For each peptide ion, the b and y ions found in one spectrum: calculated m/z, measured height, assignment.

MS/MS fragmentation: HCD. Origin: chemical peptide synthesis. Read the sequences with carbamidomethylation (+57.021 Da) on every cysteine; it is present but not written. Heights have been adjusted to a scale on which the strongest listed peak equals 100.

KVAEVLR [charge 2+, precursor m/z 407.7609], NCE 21
175.119(5) = y1, 228.171(11) = b2, 288.203(2) = y2, 299.208(1) = b3, 343.713(1) = y6^2, 387.271(6) = y3,
428.250(2) = b4, 516.314(8) = y4, 527.319(1) = b5, 587.351(100) = y5, 640.403(2) = b6, 686.420(62) = y6

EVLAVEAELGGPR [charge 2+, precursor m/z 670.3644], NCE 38
175.119(5) = y1, 229.118(74) = b2, 272.172(5) = y2, 329.193(9) = y3, 342.202(25) = b3, 386.215(20) = y4,
413.239(15) = b4, 499.299(34) = y5, 512.308(1) = b5, 628.341(19) = y6, 641.350(1) = b6, 699.378(59) = y7,
828.421(100) = y8, 927.489(73) = y9, 998.527(65) = y10, 1111.611(32) = y11

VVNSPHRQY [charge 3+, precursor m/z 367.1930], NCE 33
182.081(4) = y1, 199.144(4) = b2, 302.154(27) = y4^2, 310.140(2) = y2, 350.680(59) = y5^2, 394.196(11) = y6^2,
451.217(8) = y7^2, 466.241(33) = y3, 500.752(3) = y8^2, 603.300(53) = y4, 700.353(100) = y5, 787.385(36) = y6,
901.427(20) = y7

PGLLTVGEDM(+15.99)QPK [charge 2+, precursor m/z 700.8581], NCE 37
147.113(17) = y1, 155.081(100) = b2, 244.166(47) = y2, 268.166(97) = b3, 372.224(6) = y3, 381.250(12) = b4,
519.260(11) = y4, 634.286(5) = y5, 820.351(20) = y7, 919.419(9) = y8, 1020.467(14) = y9

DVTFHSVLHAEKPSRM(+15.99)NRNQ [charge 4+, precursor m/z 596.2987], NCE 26
147.076(43) = y1, 215.103(20) = b2, 316.150(12) = b3, 449.558(3) = y11^3, 495.244(9) = y12^3, 509.746(5) = y8^2,
518.764(9) = b9^2, 532.939(9) = y13^3, 554.283(3) = b10^2, 573.793(10) = y9^2, 594.972(26) = y15^3, 600.278(6) = b5,
638.315(12) = y10^2, 640.659(60) = y16^3, 673.833(26) = y11^2, 687.310(4) = b6, 689.682(37) = y17^3, 723.364(100) = y18^3,
742.363(9) = y12^2, 756.387(7) = y19^3, 786.378(5) = b7, 798.905(4) = y13^2, 848.439(3) = y14^2, 891.955(5) = y15^2,
899.462(9) = b8

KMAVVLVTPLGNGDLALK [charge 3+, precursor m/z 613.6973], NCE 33
147.113(29) = y1, 260.197(11) = y2, 331.234(10) = y3, 371.238(11) = b7^2, 421.762(13) = b8^2, 430.248(11) = b4,
444.318(16) = y4, 499.287(92) = y10^2, 529.317(36) = b5, 549.811(21) = y11^2, 616.366(19) = y6, 640.873(6) = b13^2,
642.401(94) = b6, 698.387(6) = b14^2, 730.409(18) = y7, 741.469(59) = b7, 787.431(100) = y8, 790.447(7) = b16^2,
842.517(47) = b8, 900.515(35) = y9, 997.568(81) = y10, 1098.615(8) = y11

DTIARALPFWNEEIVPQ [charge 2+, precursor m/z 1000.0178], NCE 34
147.076(18) = y1, 244.129(100) = y2, 343.198(6) = y3, 557.304(2) = b5, 586.317(2) = b10^2, 628.341(3) = b6,
643.338(3) = b11^2, 707.859(5) = b12^2, 741.425(38) = b7, 772.381(2) = b13^2, 985.547(11) = b9, 1171.626(9) = b10,
1285.669(4) = b11, 1414.711(3) = b12, 1543.754(16) = b13, 1656.838(10) = b14, 1755.906(19) = b15

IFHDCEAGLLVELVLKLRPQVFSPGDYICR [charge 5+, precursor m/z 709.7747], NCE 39
175.119(60) = y1, 261.160(13) = b2, 306.152(6) = y4^2, 335.150(89) = y2, 398.219(35) = b3, 401.663(11) = b6^2,
440.703(29) = y7^2, 448.234(87) = y3, 465.692(8) = b8^2, 513.246(31) = b4, 522.234(8) = b9^2, 578.776(5) = b10^2,
611.297(100) = y4, 673.276(15) = b5, 726.324(31) = y5, 783.345(58) = y6, 797.893(8) = y13^2, 802.319(27) = b6,
854.435(22) = y14^2, 855.450(18) = b15^2, 873.356(11) = b7, 880.398(34) = y7, 918.483(38) = y15^2, 930.377(65) = b8,
975.025(54) = y16^2, 976.040(38) = b17^2, 1024.559(44) = y17^2, 1043.462(43) = b9, 1081.101(25) = y18^2, 1114.499(9) = y9,
1145.622(27) = y19^2, 1156.546(15) = b10, 1438.678(13) = y12